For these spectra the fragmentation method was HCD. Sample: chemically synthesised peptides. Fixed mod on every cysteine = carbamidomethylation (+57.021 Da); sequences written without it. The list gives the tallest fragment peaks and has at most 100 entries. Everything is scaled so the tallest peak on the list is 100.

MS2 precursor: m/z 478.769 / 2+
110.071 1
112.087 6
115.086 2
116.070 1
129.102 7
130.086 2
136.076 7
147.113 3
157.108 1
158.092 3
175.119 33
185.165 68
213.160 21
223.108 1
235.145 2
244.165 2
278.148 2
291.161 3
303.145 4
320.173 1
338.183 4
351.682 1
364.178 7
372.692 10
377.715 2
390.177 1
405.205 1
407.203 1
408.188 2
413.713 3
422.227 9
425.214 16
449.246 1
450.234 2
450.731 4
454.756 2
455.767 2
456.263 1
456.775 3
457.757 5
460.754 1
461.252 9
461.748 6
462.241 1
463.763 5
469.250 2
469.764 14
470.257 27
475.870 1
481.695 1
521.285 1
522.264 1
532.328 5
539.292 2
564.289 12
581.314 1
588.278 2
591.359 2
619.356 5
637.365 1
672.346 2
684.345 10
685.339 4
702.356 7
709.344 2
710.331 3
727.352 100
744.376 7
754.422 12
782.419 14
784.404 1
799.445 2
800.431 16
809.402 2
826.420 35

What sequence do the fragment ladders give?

A neutral mass of 955.523 Da follows from the precursor at m/z 478.769 with charge 2+.

y ladder from the C-terminus, baseline water + proton = 19.018:
y1 175.119: +156.101 = R
y2 338.183: +163.064 = Y
y3 425.214: +87.031 = S
y4 581.314: +156.100 = R
y5 744.376: +163.062 = Y
The gap from the last y ion to the whole peptide (MH+) is 212.15, which corresponds to a gap (could be L/I + V, in either order)

b series, read from the N-terminus, starting from a proton (1.007):
b2 213.160: +212.153 = a gap (could be L/I + V, in either order)
b4 532.328: +319.168 = a gap (could be R + Y, in either order)
b5 619.356: +87.028 = S
b6 782.419: +163.063 = Y
Delta (MH+ - H2O - last b): 156.10 = R

These steps get as far as [212.153 Da]YRSYR, leaving the gaps open.

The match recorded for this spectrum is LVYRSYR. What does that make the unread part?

- LV: calculated 212.152, observed 212.153
Whole peptide: calculated 955.524 Da, measured 955.523.

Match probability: 99%
Ions assigned:
imm. R-NH3	112.087
imm. Y	136.076
y1-H2O	157.108
y1-NH3	158.092
y1	175.119
a2	185.165
b2	213.160
y4^2+	291.161
y2-H2O	320.173
y2	338.183
y5-NH3^2+	364.178
y5^2+	372.692
y3-H2O	407.203
y3-NH3	408.188
y6-NH3^2+	413.713
y6^2+	422.227
y3	425.214
p-H2O^2+	469.764
p-NH3^2+	470.257
b4	532.328
y4-NH3	564.289
y4	581.314
a5	591.359
b5	619.356
y5-NH3	727.352
y5	744.376
a6	754.422
b6	782.419
y6-NH3	826.420